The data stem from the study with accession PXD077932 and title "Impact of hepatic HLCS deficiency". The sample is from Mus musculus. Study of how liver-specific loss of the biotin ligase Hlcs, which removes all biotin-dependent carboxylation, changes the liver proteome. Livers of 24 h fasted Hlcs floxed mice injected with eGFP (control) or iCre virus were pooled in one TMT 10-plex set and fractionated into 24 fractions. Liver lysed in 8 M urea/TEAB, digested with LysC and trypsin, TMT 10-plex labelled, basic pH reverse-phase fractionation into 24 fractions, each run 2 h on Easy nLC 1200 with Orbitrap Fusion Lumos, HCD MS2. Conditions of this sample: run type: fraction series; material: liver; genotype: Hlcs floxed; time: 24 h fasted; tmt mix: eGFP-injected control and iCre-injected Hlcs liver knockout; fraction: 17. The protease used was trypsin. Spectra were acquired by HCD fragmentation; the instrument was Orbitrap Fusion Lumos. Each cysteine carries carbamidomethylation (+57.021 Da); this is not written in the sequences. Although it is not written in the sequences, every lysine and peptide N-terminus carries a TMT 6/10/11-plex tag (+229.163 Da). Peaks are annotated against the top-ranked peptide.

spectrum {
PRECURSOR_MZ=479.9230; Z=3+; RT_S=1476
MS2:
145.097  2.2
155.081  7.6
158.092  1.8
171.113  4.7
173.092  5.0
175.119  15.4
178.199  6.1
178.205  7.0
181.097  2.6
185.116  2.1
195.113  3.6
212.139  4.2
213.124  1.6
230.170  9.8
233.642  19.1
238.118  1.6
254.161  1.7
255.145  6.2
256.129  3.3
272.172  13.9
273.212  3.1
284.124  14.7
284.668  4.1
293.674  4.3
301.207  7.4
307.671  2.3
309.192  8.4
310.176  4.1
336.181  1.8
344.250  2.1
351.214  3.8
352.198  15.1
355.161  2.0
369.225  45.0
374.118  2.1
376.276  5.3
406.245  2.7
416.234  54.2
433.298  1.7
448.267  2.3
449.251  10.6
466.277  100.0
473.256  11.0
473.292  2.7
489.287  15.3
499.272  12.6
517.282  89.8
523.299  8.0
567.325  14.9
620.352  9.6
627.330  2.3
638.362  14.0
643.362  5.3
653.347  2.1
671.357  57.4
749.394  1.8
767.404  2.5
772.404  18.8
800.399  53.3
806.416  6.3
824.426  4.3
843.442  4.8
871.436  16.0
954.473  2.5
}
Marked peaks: 145.097 int(AT-CO), 155.081 int(PG), 158.092 y1-NH3, 173.092 int(AT), 175.119 y1, 185.116 y3^2, 195.113 int(PP), 230.170 tag ion, 233.642 y4^2, 238.118 int(TPG-H2O), 254.161 y2-H2O, 255.145 y2-NH3, 256.129 int(TPG), 272.172 y2, 273.212 a1, 284.124 int(PGE), 301.207 b1, 351.214 y3-H2O, 352.198 y3-NH3, 355.161 int(PGEA), 369.225 y3, 416.234 b2, 448.267 y4-H2O, 449.251 y4-NH3, 466.277 y4, 489.287 a3, 499.272 b3-H2O, 517.282 b3, 567.325 y5, 620.352 y6-H2O, 638.362 y6, 643.362 a5, 653.347 b5-H2O, 671.357 b5, 749.394 y7-H2O, 767.404 y7, 772.404 a6, 800.399 b6, 806.416 y8-H2O, 824.426 y8, 843.442 a7, 871.436 b7, 954.473 b8-H2O
Hits:
- ADTPGEATPPPR: very strong
PTMs: only the fixed ones
Molecular formula: C59[13C]4H101N16[15N]O21
Theoretical neutral mass: 1436.7462 Da
Precursor error: +0.6 ppm
Explained intensity: 88%
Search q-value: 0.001
Source protein: LRP chaperone MESD (Mesd, Q9ERE7)
Species: Mus musculus
Cleavage: one end was not made by the enzyme
Residues whose order the peaks leave open: none